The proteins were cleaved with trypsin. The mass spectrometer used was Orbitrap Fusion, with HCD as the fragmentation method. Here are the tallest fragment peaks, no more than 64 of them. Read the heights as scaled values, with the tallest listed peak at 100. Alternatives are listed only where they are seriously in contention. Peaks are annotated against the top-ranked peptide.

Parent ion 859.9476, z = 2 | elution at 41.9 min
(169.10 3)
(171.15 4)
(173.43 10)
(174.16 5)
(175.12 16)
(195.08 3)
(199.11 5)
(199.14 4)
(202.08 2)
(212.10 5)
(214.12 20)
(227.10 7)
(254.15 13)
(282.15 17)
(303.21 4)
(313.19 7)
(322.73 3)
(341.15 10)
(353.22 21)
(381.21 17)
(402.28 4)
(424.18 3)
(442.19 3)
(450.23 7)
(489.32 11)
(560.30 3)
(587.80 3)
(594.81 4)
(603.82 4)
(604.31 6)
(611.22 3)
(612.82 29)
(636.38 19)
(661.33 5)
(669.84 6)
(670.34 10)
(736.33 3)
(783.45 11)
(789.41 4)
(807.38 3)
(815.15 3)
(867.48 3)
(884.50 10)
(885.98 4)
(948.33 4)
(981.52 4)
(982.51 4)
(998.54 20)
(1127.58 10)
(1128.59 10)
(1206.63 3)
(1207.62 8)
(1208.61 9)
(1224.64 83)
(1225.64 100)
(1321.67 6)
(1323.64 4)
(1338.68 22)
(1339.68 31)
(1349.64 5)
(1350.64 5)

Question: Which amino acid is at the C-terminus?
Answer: Arginine (R).

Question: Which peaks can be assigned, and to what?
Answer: 171.15: internal VV-CO, 175.12: y1, 199.11: internal PE-CO, 199.14: internal VV, 212.10: internal NP, 214.12: internal VN, 227.10: internal PE, 254.15: a3, 282.15: b3, 303.21: y2, 313.19: internal VVN, 341.15: internal NPE, 353.22: a4, 381.21: b4, 402.28: y3, 442.19: internal PENT, 489.32: y4, 603.82: y10-H2O^2, 604.31: y10-NH3^2, 612.82: y10^2, 636.38: y5, 661.33: y11-NH3^2, 669.84: y11^2, 670.34: y11^2 13C, 736.33: internal PENTFF, 783.45: y6, 884.50: y7, 981.52: y8-NH3, 998.54: y8, 1127.58: y9, 1128.59: y9 13C, 1206.63: y10-H2O, 1207.62: y10-NH3, 1224.64: y10, 1225.64: y10 13C, 1338.68: y11, 1339.68: y11 13C

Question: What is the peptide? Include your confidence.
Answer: (pyro)-QAVVNPENTFFSVKR [99%]